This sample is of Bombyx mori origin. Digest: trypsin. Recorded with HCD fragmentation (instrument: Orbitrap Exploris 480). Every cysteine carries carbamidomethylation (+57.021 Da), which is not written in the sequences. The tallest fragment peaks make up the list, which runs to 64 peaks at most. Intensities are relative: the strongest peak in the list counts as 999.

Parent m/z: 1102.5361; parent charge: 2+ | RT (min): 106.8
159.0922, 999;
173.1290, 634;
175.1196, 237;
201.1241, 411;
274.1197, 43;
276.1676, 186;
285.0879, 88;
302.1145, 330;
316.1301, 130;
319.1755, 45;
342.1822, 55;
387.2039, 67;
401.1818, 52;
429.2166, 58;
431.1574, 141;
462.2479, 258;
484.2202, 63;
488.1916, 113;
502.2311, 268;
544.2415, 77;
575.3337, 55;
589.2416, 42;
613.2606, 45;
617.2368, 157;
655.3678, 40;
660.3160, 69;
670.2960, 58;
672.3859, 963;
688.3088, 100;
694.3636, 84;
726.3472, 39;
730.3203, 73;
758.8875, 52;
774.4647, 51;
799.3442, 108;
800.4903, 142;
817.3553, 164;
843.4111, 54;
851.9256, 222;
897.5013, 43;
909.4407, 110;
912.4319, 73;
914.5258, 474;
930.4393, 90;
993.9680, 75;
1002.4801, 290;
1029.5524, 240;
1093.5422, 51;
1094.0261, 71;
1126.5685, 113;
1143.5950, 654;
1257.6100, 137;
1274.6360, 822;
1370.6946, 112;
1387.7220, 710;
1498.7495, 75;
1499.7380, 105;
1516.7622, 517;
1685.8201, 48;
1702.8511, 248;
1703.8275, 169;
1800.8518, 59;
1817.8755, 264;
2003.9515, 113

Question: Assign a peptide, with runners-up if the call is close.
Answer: {"TVWDWELMNDNKPIWTR": 0.99}

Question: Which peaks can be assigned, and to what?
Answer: 159.0922 Imm-W, 173.1290 a(2), 175.1196 y(1), 201.1241 b(2), 274.1197 int WD-CO, 276.1676 y(2), 302.1145 int WD, 316.1301 int WE, 387.2039 b(3), 401.1818 int VWD, 429.2166 int WEL, 431.1574 int DWE, 462.2479 y(3), 484.2202 b(4)-H2O, 488.1916 int WDW, 502.2311 b(4), 544.2415 int DWEL, 575.3337 y(4), 617.2368 int WDWE, 660.3160 a(5), 670.2960 b(5)-H2O, 672.3859 y(5), 688.3088 b(5), 694.3636 y(11)++, 758.8875 y(12)++, 799.3442 b(6)-H2O, 817.3553 b(6), 843.4111 y(13)-NH3++, 851.9256 y(13)++, 897.5013 y(7)-NH3, 909.4407 y(14)++, 912.4319 b(7)-H2O, 914.5258 y(7), 930.4393 b(7), 993.9680 y(15)-NH3++, 1002.4801 y(15)++, 1029.5524 y(8), 1093.5422 precursor-H2O++, 1094.0261 precursor-NH3++, 1126.5685 y(9)-NH3, 1143.5950 y(9), 1257.6100 y(10)-NH3, 1274.6360 y(10), 1370.6946 y(11)-NH3, 1387.7220 y(11), 1498.7495 y(12)-H2O, 1499.7380 y(12)-NH3, 1516.7622 y(12), 1685.8201 y(13)-NH3, 1702.8511 y(13), 1800.8518 y(14)-NH3, 1817.8755 y(14), 2003.9515 y(15)

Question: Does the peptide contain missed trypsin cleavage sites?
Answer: None.

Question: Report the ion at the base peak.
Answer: For m/z 159.0922, the assignment is Imm-W: the immonium ion of tryptophan.